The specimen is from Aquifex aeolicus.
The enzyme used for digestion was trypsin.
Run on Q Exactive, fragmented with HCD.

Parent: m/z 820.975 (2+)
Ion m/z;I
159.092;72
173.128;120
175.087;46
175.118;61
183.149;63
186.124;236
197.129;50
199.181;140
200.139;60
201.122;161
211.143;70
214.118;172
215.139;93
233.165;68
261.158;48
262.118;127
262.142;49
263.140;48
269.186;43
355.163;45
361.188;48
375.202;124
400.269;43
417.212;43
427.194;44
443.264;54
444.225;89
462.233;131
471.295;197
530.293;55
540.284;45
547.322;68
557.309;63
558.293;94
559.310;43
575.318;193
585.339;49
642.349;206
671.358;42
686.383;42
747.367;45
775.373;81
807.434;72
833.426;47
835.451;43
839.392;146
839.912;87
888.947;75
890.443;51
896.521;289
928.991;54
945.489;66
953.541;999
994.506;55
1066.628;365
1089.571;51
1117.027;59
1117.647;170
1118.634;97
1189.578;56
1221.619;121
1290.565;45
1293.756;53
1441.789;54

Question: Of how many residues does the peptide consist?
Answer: It has 16 residues.

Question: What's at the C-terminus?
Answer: Lysine [K].

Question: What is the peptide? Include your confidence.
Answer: SIFNLIGPLTNPAGVK
Match confidence: 99%
Competing matches: n/a

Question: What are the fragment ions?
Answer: {"y5": 471.295, "y6": 585.339, "y7": 686.383, "y9": 896.521, "y10": 953.541, "y11": 1066.628, "y13": 1293.756, "b2": 201.122, "b4": 462.233, "b5": 575.318, "b4-H2O": 444.225, "b5-H2O": 557.309, "b5-NH3": 558.293, "a2": 173.128, "a5": 547.322, "int. PL-CO": 183.149, "int. LT-H2O": 197.129, "int. PL": 211.143, "int. LT": 215.139, "int. IF-CO": 233.165, "int. IF": 261.158, "int. FN": 262.118, "int. IFN": 375.202}

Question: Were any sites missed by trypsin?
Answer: There are none.